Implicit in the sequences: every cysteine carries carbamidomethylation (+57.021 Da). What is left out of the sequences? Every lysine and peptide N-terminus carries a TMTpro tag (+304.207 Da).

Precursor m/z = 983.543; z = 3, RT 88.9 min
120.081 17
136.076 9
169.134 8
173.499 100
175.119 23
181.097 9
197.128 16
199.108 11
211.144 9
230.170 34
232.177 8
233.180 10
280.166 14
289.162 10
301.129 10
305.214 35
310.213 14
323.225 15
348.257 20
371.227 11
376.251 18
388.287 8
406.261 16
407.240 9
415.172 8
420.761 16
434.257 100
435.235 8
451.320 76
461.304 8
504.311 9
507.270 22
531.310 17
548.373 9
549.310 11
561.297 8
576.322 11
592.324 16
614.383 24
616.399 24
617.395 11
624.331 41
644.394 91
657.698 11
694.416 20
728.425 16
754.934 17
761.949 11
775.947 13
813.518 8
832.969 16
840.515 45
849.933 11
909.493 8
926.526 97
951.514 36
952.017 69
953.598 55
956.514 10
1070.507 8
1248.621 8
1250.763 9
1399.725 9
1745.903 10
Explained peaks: 136.08 = imm Y, 169.13 = internal PV-28, 181.10 = internal PT-18, 197.13 = internal PV, 199.11 = internal PT, 211.14 = internal PI, 301.13 = internal HY, 305.21 = intact tag, 310.21 = internal IPV, 406.26 = a1, 415.17 = internal HYN, 434.26 = b1, 435.24 = internal PTVH, 451.32 = y1, 531.31 = b2, 614.38 = y2, 616.40 = a3, 644.39 = b3, 694.42 = b10^2+, 728.43 = y3, 775.95 = b11^2+, 832.97 = b12^2+, 840.52 = b5, 849.93 = y12^2+, 909.49 = y5-17, 926.53 = y5, 953.60 = b6, 1250.76 = b9
Proposed peptides:
1) EPIPVLPTVHYNMGGIPTNYK 99%
Modified residues: only the fixed ones
Share of listed intensity explained: 54%
Cleavages seen: 13 of 20
Protein's organism: Rattus norvegicus
Precursor neutral mass: 2947.607 Da
Order taken from the database: P4-V5, P7-V9, M13-I16, P17-T18

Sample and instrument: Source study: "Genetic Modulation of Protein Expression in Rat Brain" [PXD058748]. Material from Rattus norvegicus was analysed. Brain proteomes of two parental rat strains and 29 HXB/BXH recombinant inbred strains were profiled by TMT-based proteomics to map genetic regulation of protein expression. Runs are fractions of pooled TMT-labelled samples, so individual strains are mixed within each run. Experimental condition: material: whole brain. Digested with trypsin. Which instrument and fragmentation? Orbitrap Fusion and HCD.